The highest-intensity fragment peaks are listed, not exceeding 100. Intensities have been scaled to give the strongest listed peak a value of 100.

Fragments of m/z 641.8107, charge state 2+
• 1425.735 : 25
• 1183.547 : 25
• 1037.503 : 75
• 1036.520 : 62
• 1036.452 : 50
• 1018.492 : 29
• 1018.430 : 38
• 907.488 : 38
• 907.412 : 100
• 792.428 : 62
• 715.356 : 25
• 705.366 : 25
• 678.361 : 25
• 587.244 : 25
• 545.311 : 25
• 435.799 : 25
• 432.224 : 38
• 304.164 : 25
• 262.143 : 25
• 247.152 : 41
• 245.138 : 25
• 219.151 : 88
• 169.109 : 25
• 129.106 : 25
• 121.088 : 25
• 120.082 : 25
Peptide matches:
1. VFEDNFVQER	very high
Modified residues: none
Formula: C57H83N15O19
Precursor error: +6.1 ppm
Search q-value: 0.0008
Measured neutral mass: 1281.607 Da
Peak assignments:
120.08 immonium F
219.15 a2
247.15 b2
304.16 y2
432.22 y3
587.24 b5-H2O
678.36 y5
792.43 y6
907.41 y7
1018.43 y8-H2O
1036.45 y8
1183.55 y9

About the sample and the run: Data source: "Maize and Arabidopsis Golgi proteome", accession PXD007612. Species in the dataset: Arabidopsis thaliana and Zea mays. Sucrose-gradient flotation centrifugation of membranes, optional free-flow electrophoresis fractionation, acetone precipitation, overnight trypsin digestion; nanoLC on C18 ChromXP trap and analytical columns (120 min) coupled to a TripleTOF 5600 plus. The digest was prepared with trypsin. Source instrument: TripleTOF 5600.